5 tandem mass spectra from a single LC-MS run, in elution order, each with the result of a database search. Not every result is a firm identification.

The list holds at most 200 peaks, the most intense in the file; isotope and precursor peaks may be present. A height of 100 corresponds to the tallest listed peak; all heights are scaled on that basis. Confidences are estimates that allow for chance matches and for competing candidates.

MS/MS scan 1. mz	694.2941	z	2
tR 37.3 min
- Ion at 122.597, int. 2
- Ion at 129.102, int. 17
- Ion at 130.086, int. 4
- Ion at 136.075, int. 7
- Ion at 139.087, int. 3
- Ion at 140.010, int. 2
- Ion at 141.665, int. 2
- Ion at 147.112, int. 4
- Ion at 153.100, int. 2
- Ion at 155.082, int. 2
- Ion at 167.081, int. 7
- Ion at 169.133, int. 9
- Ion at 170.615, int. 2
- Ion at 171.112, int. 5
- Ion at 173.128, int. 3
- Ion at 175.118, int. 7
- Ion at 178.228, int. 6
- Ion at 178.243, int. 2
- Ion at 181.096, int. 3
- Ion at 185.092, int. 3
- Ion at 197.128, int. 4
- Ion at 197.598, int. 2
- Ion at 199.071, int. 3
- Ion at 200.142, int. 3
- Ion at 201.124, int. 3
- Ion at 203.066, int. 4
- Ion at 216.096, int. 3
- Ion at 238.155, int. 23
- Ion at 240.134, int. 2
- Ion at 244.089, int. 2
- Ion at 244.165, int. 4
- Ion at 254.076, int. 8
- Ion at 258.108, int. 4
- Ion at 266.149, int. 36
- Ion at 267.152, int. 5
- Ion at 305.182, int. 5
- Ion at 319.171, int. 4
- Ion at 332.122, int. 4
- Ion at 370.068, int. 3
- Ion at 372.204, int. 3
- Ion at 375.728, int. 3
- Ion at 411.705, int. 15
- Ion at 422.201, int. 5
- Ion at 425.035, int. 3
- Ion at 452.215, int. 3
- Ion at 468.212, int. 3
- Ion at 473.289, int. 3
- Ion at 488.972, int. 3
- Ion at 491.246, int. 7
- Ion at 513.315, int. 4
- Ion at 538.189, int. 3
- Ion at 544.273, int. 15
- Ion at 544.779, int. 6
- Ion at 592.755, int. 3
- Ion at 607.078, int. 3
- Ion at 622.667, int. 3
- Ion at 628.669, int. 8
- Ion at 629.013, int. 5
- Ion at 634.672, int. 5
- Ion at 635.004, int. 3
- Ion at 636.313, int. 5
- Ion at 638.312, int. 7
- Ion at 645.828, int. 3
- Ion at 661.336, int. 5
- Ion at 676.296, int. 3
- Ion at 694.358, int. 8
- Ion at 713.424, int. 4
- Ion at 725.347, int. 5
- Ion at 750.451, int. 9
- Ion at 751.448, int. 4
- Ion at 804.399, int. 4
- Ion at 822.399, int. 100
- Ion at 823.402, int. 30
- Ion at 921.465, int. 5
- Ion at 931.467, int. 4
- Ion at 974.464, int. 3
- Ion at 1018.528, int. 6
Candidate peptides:
1) DSS(+79.97)PVPSFGEGTK (prob. 0.99)
Molecular formula: C56H87N14O25P | Error: +2.3 ppm | From protein: Family with sequence similarity 98, member C (Fam98c, E9PYD1)
Peak identities:
y8+: 822.399
y8+ isotope: 823.402
y1-H2O+: 129.102
y8++: 411.705
y11-H3PO4++: 544.273
y5+: 491.246
y6+: 638.312
y10+: 1018.528
y11-H3PO4++ isotope: 544.779
y3+: 305.182
y7+: 725.347
y9+: 921.465
b2+: 203.066
y8-H2O+: 804.399
y1-NH3+: 130.086
y1+: 147.112
b3+: 370.068
b5-H3PO4+: 468.212

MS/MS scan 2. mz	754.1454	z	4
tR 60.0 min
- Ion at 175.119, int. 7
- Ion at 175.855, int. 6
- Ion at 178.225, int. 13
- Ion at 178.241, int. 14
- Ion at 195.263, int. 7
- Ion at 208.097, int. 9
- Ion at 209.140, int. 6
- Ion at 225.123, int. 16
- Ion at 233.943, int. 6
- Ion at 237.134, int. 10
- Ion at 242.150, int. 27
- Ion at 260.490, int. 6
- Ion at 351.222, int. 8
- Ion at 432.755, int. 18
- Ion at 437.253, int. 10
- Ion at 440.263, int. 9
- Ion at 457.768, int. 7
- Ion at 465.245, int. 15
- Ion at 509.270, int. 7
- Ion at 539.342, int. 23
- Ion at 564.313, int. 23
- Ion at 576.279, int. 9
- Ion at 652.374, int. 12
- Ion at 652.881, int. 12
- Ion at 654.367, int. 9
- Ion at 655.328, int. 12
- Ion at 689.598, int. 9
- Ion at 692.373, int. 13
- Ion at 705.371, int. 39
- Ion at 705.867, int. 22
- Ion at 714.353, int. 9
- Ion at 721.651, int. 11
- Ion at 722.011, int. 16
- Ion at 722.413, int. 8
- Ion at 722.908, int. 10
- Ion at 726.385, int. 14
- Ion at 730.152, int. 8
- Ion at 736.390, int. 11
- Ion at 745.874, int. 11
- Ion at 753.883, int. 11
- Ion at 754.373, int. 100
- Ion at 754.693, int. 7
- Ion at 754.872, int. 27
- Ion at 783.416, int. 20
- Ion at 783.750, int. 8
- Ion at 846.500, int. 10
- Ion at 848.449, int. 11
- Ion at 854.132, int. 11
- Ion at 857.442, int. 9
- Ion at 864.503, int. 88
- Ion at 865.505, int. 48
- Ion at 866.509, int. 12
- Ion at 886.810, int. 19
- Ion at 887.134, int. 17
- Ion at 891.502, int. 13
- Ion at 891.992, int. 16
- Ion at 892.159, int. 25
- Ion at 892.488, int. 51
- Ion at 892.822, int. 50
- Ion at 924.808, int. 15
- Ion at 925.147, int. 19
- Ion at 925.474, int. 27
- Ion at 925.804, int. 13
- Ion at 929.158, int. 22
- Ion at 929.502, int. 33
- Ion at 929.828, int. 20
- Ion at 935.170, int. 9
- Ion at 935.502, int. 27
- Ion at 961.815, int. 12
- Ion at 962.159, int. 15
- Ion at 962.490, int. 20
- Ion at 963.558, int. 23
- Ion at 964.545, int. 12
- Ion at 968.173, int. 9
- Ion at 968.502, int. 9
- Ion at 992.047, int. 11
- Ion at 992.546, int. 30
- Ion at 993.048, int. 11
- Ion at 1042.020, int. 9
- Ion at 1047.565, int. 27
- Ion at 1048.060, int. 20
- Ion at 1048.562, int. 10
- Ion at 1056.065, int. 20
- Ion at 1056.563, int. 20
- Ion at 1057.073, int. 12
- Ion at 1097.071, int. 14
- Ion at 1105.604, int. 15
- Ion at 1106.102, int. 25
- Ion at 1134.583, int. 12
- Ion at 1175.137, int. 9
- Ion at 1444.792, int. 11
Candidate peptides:
1) LQDVIHVQGGSPLQAS(+79.97)PDKVPLDVHRK (prob. 0.90)
Molecular formula: C129H214N39O42P | Error: -0.7 ppm | From protein: cGMP-dependent protein kinase 2 (Prkg2, Q61410)
Peak identities:
y7+: 864.503
y7+ isotope: 865.505
b10+: 1047.565
y25+++ 2nd isotope: 925.474
b2+: 242.150
y21-H3PO4++ isotope: 1106.102
y8+: 963.558
y4+: 539.342
y20-H3PO4++: 1056.065
y20-H3PO4++ isotope: 1056.563
y25+++ isotope: 925.147
y7++: 432.755
b2-NH3+: 225.123
y21-H3PO4++: 1105.604
int DVIH: 465.245
y25+++: 924.808
y16-H3PO4++: 891.502
y25+++ 3rd isotope: 925.804
y7+ 2nd isotope: 866.509
y20-H3PO4++ 2nd isotope: 1057.073
b11+: 1134.583
y11++: 652.374
y11++ isotope: 652.881
y19-H3PO4++: 992.047
b10+ isotope: 1048.562
y7-H2O+: 846.500
y13-H3PO4++ isotope: 722.908
y5+: 654.367
y13-H3PO4++: 722.413

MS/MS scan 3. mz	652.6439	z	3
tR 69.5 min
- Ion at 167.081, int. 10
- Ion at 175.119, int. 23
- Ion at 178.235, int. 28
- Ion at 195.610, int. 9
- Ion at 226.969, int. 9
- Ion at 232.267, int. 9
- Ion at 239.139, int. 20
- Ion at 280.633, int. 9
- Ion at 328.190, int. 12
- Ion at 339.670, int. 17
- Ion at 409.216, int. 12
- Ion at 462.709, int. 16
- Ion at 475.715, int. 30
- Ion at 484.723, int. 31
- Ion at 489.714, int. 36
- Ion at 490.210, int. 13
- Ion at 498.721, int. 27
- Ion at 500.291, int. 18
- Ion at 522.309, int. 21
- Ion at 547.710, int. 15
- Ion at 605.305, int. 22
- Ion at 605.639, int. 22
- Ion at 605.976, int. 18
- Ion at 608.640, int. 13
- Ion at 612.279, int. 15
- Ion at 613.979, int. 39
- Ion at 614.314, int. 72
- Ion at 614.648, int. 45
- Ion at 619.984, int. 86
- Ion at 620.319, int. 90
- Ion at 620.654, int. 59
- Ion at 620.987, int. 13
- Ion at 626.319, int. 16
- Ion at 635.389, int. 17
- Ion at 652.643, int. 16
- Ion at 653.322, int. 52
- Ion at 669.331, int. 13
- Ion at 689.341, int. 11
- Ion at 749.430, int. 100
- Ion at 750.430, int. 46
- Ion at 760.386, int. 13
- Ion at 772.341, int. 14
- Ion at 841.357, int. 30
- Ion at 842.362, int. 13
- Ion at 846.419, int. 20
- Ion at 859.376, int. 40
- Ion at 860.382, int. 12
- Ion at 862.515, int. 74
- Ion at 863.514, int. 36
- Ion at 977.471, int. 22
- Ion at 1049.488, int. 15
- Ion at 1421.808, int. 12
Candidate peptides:
1) RDQATS(+79.97)MSHINLLFSR (prob. 0.60)
2) RDQAT(+79.97)SMSHINLLFSR (prob. 0.35)
Positional isomers that this scan does not fully resolve.
From protein: Family with sequence similarity 171, member A1 (Fam171a1, A2ATK9)
Peak identities (top candidate):
y6+: 749.430
prec-H3PO4+++ isotope: 620.319
prec-H3PO4+++: 619.984
y7+: 862.515
prec-H3PO4+++ 2nd isotope: 620.654
y6+ isotope: 750.430
b8-H3PO4+: 859.376
y7+ isotope: 863.514
b9-H3PO4++: 498.721
y1+: 175.119
y4+: 522.309
y8++: 500.291
y5+: 635.389
prec+++: 652.643
b11-H3PO4++: 612.279
b9++: 547.710
b7-H3PO4+: 772.341
prec-H3PO4+++ 3rd isotope: 620.987
y3+: 409.216
b8-H3PO4+ isotope: 860.382

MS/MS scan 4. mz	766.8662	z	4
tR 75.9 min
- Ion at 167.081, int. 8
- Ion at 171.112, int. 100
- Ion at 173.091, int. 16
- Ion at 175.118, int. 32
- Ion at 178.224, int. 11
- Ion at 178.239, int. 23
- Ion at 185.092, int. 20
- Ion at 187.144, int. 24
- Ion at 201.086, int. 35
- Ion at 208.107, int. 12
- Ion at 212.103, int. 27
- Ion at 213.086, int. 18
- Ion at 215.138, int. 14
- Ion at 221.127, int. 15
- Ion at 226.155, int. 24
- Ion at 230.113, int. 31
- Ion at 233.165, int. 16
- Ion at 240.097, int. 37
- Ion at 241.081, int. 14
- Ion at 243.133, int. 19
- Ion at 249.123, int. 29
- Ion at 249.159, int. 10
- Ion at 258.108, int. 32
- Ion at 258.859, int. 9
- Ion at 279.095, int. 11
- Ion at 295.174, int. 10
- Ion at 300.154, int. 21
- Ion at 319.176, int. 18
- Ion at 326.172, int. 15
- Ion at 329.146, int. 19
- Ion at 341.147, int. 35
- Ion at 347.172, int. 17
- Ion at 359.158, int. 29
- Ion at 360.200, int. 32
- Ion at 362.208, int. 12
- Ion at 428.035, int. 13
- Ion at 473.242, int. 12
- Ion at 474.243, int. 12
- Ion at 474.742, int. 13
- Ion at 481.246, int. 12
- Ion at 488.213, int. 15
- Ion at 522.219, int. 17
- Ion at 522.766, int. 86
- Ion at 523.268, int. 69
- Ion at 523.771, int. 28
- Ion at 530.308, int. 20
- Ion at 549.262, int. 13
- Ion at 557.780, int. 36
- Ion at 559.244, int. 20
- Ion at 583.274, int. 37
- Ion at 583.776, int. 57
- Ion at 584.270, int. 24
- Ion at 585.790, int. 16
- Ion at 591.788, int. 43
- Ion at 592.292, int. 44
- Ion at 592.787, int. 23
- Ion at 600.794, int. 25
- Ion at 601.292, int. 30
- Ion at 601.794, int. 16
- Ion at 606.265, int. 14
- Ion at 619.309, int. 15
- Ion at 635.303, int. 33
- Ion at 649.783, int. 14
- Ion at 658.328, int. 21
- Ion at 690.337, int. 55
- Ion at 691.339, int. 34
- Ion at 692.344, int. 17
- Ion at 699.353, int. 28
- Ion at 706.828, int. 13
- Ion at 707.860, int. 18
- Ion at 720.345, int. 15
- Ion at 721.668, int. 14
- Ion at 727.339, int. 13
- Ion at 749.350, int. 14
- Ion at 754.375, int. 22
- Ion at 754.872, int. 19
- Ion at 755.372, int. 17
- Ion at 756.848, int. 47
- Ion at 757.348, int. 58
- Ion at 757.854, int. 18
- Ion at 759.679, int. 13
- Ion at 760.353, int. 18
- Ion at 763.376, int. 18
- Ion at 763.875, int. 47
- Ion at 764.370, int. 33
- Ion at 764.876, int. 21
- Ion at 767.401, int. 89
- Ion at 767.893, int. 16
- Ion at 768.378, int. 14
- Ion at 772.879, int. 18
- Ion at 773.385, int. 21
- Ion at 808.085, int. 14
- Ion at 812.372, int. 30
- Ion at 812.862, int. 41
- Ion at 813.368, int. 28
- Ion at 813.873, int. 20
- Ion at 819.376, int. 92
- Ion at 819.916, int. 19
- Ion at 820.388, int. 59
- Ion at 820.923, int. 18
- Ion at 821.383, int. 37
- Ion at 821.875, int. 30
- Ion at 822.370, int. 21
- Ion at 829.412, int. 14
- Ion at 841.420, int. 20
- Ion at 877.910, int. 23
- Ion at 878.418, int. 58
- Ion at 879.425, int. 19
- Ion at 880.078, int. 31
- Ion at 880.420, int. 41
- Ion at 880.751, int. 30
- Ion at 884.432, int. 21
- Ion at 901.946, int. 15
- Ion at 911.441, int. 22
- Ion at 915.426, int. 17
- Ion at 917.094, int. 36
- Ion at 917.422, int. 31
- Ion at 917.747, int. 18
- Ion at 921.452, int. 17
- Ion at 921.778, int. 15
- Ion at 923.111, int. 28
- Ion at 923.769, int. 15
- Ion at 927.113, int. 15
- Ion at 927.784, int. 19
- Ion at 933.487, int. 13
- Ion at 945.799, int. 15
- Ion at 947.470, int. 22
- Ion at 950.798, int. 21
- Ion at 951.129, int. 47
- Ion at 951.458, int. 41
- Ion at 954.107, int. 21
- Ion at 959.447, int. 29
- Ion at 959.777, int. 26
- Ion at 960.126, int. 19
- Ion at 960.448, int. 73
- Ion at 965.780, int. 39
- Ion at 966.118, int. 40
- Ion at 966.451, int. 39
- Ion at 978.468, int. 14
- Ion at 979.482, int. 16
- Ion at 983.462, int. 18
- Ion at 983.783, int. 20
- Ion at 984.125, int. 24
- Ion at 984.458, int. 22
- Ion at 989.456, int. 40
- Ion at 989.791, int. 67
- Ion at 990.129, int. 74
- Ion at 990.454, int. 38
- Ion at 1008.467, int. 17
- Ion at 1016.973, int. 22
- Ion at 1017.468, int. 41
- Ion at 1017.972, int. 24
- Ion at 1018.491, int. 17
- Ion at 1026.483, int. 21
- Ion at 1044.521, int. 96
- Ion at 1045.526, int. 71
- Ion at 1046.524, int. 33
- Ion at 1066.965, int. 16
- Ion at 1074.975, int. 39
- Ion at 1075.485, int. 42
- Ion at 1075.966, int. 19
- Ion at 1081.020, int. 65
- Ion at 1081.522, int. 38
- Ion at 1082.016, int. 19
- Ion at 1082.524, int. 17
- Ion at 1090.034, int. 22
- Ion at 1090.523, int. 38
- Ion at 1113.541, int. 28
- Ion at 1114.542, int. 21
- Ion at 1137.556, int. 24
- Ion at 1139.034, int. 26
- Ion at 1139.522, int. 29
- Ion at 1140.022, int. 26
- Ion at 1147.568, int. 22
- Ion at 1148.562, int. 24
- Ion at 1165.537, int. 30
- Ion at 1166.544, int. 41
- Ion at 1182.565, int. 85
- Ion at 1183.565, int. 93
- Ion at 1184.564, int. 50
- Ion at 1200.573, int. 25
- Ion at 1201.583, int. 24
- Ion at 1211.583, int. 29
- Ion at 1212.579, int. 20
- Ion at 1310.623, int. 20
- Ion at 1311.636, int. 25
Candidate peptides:
1) VAEQTFIKDDYLETLSS(+79.97)PKEC(+57.02)GLGQR (prob. 0.90)
2) VAEQTFIKDDYLETLS(+79.97)SPKEC(+57.02)GLGQR (prob. 0.10)
Positional isomers that this scan does not fully resolve.
Molecular formula: C129H207N34O48PS | Error: +3.1 ppm | From protein: SH3-containing GRB2-like protein 3-interacting protein 1 (Sgip1, Q8VD37)
Peak identities (top candidate):
b2+: 171.112
y9+: 1044.521
y7+: 819.376
y9++: 522.766
y9+ isotope: 1045.526
y9++ isotope: 523.268
y13++ isotope: 757.348
y6+: 690.337
y13++: 756.848
y17++ isotope: 1017.468
y14-NH3++: 812.862
int EQT-H2O: 341.147
y6+ isotope: 691.339
y9+ 2nd isotope: 1046.524
y3+: 360.200
y1+: 175.118
y14-H2O++: 812.372
y11-H3PO4++ isotope: 601.292
y16++: 959.447
int EQT: 359.158
y9++ 2nd isotope: 523.771
y14-NH3++ isotope: 813.368
y10-H3PO4+: 1113.541
y11-H3PO4++: 600.794
y11-H3PO4+: 1200.573
b11+ isotope: 1311.636
y17++ 2nd isotope: 1017.972
y11-H3PO4+ isotope: 1201.583
b10+ isotope: 1148.562
y15++: 877.910
y17++: 1016.973
b10+: 1147.568
y8+: 947.470
b3+: 300.154
b6-H2O+: 658.328
y10-H3PO4+ isotope: 1114.542
b11+: 1310.623
y5+: 530.308
y14-NH3++ 2nd isotope: 813.873
int AEQ: 329.146
y13++ 2nd isotope: 757.854
y13-H3PO4++: 707.860
int KDDY: 522.219
y6+ 2nd isotope: 692.344
y11-H3PO4++ 2nd isotope: 601.794
y11++: 649.783
y10++: 606.265
b19+++: 749.350
int TFI: 362.208

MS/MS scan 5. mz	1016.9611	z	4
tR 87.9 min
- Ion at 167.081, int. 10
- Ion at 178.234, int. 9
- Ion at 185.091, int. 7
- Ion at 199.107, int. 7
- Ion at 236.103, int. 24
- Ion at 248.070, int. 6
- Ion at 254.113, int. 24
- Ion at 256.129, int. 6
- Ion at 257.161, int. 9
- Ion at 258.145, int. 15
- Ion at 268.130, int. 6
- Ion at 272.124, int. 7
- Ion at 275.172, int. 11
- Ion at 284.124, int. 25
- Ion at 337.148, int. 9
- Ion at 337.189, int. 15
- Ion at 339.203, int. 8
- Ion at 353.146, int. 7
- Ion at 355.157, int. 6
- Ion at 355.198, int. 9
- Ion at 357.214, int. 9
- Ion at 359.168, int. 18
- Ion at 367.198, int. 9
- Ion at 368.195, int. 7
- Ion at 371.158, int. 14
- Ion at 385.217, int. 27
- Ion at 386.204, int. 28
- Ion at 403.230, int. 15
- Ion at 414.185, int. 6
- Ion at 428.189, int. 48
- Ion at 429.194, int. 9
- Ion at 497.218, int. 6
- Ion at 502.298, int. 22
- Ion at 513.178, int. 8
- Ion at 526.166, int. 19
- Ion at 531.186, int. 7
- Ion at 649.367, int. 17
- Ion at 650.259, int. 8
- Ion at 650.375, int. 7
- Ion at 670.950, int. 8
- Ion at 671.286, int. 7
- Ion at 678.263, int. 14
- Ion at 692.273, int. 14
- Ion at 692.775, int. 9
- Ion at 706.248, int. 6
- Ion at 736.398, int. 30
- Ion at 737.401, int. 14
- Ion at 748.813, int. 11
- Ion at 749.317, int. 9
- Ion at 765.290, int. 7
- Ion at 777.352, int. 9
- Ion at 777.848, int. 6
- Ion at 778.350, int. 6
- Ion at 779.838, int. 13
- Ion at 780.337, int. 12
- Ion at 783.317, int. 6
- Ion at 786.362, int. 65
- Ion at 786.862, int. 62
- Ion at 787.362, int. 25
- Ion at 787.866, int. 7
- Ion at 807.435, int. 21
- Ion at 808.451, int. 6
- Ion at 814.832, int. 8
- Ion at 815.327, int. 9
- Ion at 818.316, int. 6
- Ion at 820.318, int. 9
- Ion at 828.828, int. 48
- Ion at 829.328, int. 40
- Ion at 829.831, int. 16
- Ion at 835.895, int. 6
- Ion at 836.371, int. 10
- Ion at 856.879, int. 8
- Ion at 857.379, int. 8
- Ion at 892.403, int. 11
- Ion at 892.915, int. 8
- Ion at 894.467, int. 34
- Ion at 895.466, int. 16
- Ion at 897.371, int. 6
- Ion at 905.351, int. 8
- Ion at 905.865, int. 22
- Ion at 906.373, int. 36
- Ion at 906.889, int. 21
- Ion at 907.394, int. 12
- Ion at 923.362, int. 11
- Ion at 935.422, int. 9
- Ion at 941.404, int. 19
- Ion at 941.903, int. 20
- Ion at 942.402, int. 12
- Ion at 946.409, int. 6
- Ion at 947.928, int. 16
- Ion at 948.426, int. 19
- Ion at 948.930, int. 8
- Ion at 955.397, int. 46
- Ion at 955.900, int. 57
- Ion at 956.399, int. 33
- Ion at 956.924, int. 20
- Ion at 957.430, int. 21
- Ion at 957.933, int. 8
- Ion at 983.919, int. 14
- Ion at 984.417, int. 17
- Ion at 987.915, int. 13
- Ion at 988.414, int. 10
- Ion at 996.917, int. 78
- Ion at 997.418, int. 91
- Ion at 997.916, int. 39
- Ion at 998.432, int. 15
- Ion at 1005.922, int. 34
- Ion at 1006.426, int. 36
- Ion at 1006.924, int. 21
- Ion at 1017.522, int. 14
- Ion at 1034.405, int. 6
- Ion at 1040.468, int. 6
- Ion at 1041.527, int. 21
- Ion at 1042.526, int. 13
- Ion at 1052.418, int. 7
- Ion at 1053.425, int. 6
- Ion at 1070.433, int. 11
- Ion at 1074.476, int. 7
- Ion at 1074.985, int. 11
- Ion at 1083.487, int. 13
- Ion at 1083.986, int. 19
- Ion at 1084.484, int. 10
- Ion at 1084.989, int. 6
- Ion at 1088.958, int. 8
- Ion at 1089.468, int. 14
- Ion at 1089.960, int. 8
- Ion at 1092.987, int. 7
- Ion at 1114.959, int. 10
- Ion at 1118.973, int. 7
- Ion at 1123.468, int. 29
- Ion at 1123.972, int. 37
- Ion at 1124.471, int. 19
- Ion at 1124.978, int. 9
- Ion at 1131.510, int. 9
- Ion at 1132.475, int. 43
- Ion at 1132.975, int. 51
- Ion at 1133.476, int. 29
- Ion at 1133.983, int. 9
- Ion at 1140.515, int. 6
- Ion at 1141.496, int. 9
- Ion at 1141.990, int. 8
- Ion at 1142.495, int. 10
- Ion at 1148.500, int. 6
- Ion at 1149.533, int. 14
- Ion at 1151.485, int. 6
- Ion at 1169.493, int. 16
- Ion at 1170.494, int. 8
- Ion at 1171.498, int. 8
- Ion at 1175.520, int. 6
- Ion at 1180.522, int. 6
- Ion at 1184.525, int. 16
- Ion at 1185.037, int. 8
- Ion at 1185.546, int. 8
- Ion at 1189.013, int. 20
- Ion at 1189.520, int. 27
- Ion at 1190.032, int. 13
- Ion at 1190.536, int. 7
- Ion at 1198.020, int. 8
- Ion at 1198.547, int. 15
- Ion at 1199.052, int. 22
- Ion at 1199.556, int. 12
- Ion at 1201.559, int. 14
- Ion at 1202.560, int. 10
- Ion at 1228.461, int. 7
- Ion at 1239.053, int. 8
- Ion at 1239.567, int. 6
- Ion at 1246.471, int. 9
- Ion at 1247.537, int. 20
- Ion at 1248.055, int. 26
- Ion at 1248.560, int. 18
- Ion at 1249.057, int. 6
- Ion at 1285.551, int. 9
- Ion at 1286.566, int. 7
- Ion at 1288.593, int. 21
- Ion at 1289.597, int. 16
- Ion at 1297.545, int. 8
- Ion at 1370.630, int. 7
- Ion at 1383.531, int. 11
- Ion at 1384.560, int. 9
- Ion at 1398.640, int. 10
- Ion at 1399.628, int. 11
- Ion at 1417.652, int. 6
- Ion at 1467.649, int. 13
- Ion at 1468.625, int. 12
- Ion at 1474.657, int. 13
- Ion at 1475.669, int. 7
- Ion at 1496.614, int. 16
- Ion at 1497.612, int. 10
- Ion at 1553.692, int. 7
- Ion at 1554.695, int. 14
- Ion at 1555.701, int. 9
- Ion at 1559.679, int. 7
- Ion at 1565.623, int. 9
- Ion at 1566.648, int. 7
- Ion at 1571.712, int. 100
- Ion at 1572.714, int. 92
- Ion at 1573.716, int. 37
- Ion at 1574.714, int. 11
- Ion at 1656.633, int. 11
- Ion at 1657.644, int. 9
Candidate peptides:
1) SRDS(+79.97)PTGSSGSFHLC(+57.02)PGVTPSSIVPGESC(+57.02)FSASFVQQK (prob. 0.98)
Molecular formula: C170H263N48O62PS2 | Error: +1.8 ppm | From protein: Serine/arginine repetitive matrix protein 2 (Srrm2, Q8BTI8)
Peak identities:
y14+: 1571.712
y14+ isotope: 1572.714
b19-H2O++ isotope: 997.418
b19-H2O++: 996.917
y14++: 786.362
y14++ isotope: 786.862
b18++ isotope: 955.900
b22-H2O++ isotope: 1132.975
b4-H3PO4+: 428.189
b15++: 828.828
b18++: 955.397
b22-H2O++: 1132.475
b15++ isotope: 829.328
b19-H2O++ 2nd isotope: 997.916
y14+ 2nd isotope: 1573.716
b19++ isotope: 1006.426
b17++ isotope: 906.373
b19++: 1005.922
y8+: 894.467
b18++ 2nd isotope: 956.399
y6+: 736.398
b22-H2O++ 2nd isotope: 1133.476
y3-NH3+: 386.204
b23-H2O++ isotope: 1189.520
y3-H2O+: 385.217
int PGE: 284.124
y14++ 2nd isotope: 787.362
int PSS-H2O: 254.113
b17++: 905.865
y4+: 502.298
y11+: 1288.593
b19-H3PO4++ isotope: 957.430
y9+: 1041.527
y7+: 807.435
b19++ 2nd isotope: 1006.924
b19-H3PO4++: 956.924
b23-H2O++: 1189.013
b4+: 526.166
b3+: 359.168
y5+: 649.367
b14+: 1496.614
y11+ isotope: 1289.597
b15++ 2nd isotope: 829.831
y8+ isotope: 895.466
y3+: 403.230
y2-NH3+: 258.145
y14-NH3+: 1554.695
int PGES: 371.158
y10+: 1201.559
b13++: 692.273
y6+ isotope: 737.401
b21-H2O++ isotope: 1089.468
b15-H3PO4++: 779.838
y13+: 1474.657
y9+ isotope: 1042.526
b23-H2O++ 2nd isotope: 1190.032
b15-H3PO4++ isotope: 780.337
a14+: 1468.625
y12-H2O+: 1399.628
y14+ 3rd isotope: 1574.714
y2+: 275.172
b13+: 1383.531
b15+: 1656.633
b14++: 748.813
int PS-H2O: 167.081
b14+ isotope: 1497.612
y10+ isotope: 1202.560
b14-H3PO4+: 1398.640
int PGVT: 355.198
y14-NH3+ isotope: 1555.701
b4-H3PO4+ isotope: 429.194
b15-NH3++: 820.318
y14-H2O++: 777.352
b13++ isotope: 692.775
b12+: 1246.471
y2-H2O+: 257.161
b15+ isotope: 1657.644
b22-H2O++ 3rd isotope: 1133.983
b14++ isotope: 749.317
b13-H3PO4+: 1285.551
b24-NH3++: 1239.053
b17-H3PO4++ isotope: 857.379
b19+++: 670.950
b19-H3PO4++ 2nd isotope: 957.933
b17-H3PO4++: 856.879
b23++: 1198.020
b21-H2O++: 1088.958
b23-H2O++ 3rd isotope: 1190.536
int PS: 185.091
y14++ 3rd isotope: 787.866
int PGESC(+57.02): 531.186
y5+ isotope: 650.375
y14-H2O+: 1553.692
y13+ isotope: 1475.669
b19+++ isotope: 671.286
int PSS: 272.124
int PT: 199.107
b12-H2O+: 1228.461
b6-H2O+: 706.248
y12+: 1417.652
y14-H2O++ isotope: 777.848
y15++: 835.895
y14-H2O++ 2nd isotope: 778.350
int SC(+57.02): 248.070
int PTG: 256.129
b12-H3PO4+: 1148.500

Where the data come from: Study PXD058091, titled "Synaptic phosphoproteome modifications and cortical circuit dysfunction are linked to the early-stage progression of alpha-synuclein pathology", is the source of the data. Sample: Mus musculus. The sample: strain: C57; material: sensorimotor cortex homogenate; treatment: alpha-synuclein preformed fibrils; time: 3 months post-injection; extract: phosphopeptide enrichment (PolyMAC). Proteins were subjected to digestion with trypsin. For these measurements the instrument was Orbitrap Fusion Lumos and fragmentation was done by HCD.